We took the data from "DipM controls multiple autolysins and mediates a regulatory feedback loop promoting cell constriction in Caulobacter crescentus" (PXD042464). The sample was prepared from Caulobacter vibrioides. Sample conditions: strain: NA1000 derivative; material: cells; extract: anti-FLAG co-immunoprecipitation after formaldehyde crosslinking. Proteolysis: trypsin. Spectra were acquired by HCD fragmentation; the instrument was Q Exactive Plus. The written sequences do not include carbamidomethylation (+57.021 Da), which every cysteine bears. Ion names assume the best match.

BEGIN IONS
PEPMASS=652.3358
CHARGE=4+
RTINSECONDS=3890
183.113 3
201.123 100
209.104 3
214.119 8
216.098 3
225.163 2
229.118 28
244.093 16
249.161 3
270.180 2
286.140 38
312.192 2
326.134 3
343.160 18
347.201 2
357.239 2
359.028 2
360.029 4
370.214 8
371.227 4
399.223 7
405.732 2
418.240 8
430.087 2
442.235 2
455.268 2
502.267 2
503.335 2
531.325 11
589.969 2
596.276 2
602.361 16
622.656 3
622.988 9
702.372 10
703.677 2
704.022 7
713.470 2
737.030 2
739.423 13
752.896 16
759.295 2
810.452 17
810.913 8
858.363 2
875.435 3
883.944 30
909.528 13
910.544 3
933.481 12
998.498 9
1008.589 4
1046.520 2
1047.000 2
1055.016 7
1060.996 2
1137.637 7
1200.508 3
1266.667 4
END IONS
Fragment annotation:
y3: 347.201
y4: 418.240
y5: 531.325
y6: 602.361
y7: 739.423
y7^2: 370.214
y8: 810.452
y8^2: 405.732
y9: 909.528
y9^2: 455.268
y10: 1008.589
y11: 1137.637
y12: 1266.667
y13^2: 702.372
y14^2: 752.896
y14^3: 502.267
y16^2: 883.944
y17^2: 933.481
y17^3: 622.656
y19^2: 1055.016
y19^3: 703.677
b2: 229.118
b3: 286.140
b4: 399.223
y16-NH3^2: 875.435
a2: 201.123
a4: 371.227
internal AH: 209.104
internal VN: 214.119
internal NE-CO: 216.098
internal NE: 244.093
internal GLV: 270.180
internal VNE: 343.160
Interpretation: DIGLVNEVFDTHEEVVAHALATAR
Confidence in the match: very high
Calculated mass: 2605.3136 Da | Precursor error: +0.2 ppm | Intensity explained: 83% | Cleavages seen: 18 of 23 | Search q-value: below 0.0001 | Observed mass: 2605.314 Da